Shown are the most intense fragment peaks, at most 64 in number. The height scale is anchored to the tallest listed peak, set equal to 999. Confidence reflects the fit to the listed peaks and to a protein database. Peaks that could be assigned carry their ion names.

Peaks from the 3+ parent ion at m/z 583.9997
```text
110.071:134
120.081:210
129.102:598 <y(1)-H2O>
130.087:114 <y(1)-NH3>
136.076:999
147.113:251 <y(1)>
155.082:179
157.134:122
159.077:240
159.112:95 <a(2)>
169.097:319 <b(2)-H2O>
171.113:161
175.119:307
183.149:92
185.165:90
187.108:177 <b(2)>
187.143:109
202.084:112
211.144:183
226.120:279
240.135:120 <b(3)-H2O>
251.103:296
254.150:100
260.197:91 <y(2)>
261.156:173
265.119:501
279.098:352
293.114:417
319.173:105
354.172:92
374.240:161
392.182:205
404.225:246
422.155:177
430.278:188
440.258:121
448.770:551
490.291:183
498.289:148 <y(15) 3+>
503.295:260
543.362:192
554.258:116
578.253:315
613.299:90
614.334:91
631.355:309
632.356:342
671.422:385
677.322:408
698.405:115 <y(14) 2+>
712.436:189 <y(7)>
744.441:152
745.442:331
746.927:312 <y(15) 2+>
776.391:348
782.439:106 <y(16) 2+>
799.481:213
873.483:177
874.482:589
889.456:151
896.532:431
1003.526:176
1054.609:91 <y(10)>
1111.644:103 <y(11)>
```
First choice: VSAPGVQGDVKGPQVALK
Match probability: 90%
Formula: C77H132N22O24
Explained intensity: 19%
Cleavages seen: 8 of 17
Source protein: Neuroblast differentiation-associated protein AHNAK (AHNAK, Q09666)
Measured neutral mass: 1748.977 Da

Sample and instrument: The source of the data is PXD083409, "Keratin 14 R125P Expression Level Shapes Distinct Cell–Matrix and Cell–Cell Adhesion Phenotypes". Origin (species): Homo sapiens. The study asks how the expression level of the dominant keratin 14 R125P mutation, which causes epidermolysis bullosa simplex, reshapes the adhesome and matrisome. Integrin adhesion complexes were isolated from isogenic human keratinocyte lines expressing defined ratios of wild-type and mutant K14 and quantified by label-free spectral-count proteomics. Conditions of this sample: material: integrin adhesion complexes from keratinocytes; time: 72 h culture; extract: DTBP-crosslinked integrin adhesion complex isolation, in-gel trypsin digestion. Peptides were generated by digestion with trypsin. The instrument was Q Exactive HF.